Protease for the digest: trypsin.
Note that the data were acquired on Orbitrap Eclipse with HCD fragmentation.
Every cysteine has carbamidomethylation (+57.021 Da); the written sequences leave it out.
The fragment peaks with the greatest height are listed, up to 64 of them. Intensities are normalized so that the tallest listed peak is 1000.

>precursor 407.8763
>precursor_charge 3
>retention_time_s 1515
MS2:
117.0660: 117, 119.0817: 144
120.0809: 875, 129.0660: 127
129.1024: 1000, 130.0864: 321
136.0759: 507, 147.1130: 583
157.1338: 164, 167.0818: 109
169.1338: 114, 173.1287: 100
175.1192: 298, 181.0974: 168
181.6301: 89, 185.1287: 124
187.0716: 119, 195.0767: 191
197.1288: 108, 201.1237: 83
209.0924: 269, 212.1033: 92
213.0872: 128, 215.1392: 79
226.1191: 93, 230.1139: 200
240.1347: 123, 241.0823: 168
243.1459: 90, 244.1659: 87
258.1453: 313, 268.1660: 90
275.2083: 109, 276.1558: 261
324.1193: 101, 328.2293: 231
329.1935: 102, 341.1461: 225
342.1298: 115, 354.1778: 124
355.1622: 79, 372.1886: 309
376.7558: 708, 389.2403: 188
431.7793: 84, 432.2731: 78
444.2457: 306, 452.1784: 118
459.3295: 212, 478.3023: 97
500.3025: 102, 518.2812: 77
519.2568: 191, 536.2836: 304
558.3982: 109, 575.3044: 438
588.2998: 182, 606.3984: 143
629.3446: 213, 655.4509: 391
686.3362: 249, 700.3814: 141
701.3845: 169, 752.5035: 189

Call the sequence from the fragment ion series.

Precursor (3+) at m/z 407.8763: neutral mass 1220.607 Da.

Take water plus a proton (19.018) as the start and read the y series from the C-terminus:
y1 147.1130: +128.0952 = K
y2 276.1558: +129.0428 = E
y3 389.2403: +113.0845 = L/I
y4 518.2812: +129.0409 = E
y5 575.3044: +57.0232 = G
The whole peptide (MH+) lies 646.31 above the last y ion, matching a gap, not read here

In the b series, reading runs from the N-terminus and begins at a proton (1.007):
b2 243.1459: +242.1386 = a gap that fits E + L/I, or K + N (order open)
b3 372.1886: +129.0427 = E
b4 519.2568: +147.0682 = F

Joining the ladders at b 519.2568 and y 575.3044: 128.06 = Q

From these steps alone: (242.1386 Da)EFQGELEK. L = Leu or Ile.

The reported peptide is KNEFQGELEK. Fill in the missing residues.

The gap of 242.1386 is KN, calculated 242.138.
Its calculated mass is 1220.604 Da, and the precursor gives 1220.607.

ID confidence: very strong
Matched peaks: 120.0809: imm F | 129.1024: y1-H2O | 130.0864: y1-NH3 | 147.1130: y1 | 226.1191: b2-NH3 | 243.1459: b2 | 258.1453: y2-H2O | 276.1558: y2 | 354.1778: b3-H2O | 355.1622: b3-NH3 | 372.1886: b3 | 389.2403: y3 | 518.2812: y4 | 519.2568: b4 | 575.3044: y5